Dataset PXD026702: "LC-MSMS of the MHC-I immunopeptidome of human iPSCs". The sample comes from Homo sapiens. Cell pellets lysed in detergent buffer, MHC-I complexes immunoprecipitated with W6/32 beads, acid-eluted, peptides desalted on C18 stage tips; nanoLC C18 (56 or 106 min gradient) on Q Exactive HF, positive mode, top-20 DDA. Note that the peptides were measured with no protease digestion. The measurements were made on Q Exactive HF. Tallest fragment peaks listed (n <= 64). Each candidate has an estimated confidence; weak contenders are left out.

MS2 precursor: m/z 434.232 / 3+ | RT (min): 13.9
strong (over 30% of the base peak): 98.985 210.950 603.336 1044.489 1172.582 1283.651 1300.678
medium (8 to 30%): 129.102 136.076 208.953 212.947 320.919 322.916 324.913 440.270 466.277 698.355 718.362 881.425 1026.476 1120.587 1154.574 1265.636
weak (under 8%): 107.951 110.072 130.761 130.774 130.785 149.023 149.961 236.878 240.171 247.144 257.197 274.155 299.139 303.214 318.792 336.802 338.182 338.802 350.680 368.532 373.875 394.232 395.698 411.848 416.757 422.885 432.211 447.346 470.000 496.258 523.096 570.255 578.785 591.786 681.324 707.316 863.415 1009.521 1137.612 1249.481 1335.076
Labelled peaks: imm. H 110.07 | b2++ 129.10 | imm. Y 136.08 | b2-NH3 240.17 | b2 257.20 | y2 338.18 | y5-H2O++ 350.68 | y6-H2O++ 432.21 | y3 466.28 | int(KYYD) 570.26 | y4 603.34 | b5-NH3 681.32 | b5 698.36 | y5 718.36 | y6-H2O 863.42 | y6 881.43 | y7-H2O 1026.48 | y7 1044.49 | y8-H2O 1154.57 | y8 1172.58 | parent 1300.68
Top hit: KKYYDHKRY (99%)
Mods: none
Calculated mass: 1299.6724 Da
Protein: Ribosome quality control complex subunit NEMF (NEMF, O60524)
Taxon: Homo sapiens
Neutral mass: 1299.674 Da